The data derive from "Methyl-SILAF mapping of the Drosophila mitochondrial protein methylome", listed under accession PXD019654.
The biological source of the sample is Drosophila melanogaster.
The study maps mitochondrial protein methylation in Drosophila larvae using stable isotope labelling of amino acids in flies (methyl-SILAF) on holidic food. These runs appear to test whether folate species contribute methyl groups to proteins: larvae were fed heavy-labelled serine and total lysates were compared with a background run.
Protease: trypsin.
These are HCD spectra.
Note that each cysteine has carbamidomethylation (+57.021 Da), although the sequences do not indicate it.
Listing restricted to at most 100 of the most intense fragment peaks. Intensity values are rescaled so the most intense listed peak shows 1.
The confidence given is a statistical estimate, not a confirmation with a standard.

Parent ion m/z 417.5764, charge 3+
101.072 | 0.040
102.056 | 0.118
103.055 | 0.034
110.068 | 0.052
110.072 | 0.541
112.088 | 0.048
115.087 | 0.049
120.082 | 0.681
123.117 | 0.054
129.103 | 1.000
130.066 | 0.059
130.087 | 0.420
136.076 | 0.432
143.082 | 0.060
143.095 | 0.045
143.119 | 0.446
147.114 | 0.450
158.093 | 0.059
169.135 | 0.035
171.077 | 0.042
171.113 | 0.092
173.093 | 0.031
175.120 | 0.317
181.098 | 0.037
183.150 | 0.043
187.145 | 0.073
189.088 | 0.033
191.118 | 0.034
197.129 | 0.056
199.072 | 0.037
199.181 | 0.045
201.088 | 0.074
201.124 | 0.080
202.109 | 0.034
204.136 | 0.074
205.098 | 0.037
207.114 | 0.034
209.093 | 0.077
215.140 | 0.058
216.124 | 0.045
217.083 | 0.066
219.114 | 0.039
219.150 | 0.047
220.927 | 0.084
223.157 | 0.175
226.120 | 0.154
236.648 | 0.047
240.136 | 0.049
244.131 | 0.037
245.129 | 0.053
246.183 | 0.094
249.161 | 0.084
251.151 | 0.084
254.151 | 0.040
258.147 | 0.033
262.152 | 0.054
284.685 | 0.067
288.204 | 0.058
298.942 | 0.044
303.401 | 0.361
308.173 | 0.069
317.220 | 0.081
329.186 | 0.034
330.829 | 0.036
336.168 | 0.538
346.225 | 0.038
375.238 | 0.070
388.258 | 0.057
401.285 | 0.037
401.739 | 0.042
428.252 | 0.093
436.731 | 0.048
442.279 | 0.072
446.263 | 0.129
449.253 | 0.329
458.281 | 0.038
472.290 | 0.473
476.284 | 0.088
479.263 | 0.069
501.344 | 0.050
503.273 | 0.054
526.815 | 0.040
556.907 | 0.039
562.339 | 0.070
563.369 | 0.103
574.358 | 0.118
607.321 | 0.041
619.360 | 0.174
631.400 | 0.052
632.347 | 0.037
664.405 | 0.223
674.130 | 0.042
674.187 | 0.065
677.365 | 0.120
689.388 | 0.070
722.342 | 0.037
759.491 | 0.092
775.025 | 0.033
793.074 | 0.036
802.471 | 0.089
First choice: (+27.99)-AVHILDKEAVK - 80%; else something else - 20%
Observed mass: 1249.707 Da
Interpreted peaks:
E immonium 102.06
H immonium 110.07
y1-18 129.10
y1-17 130.09
y1 147.11
a2 171.11
b2-18 181.10
b4-18^2+ 216.12
y2 246.18
a3 308.17
y3 317.22
int. KEA 329.19
b3 336.17
y7^2+ 401.74
y4-18 428.25
y4 446.26
b4 449.25
y8^2+ 458.28
int. HILD 479.26
b9^2+ 503.27
y9^2+ 526.82
b5 562.34
y5 574.36
b6 677.37
y6 689.39
y7 802.47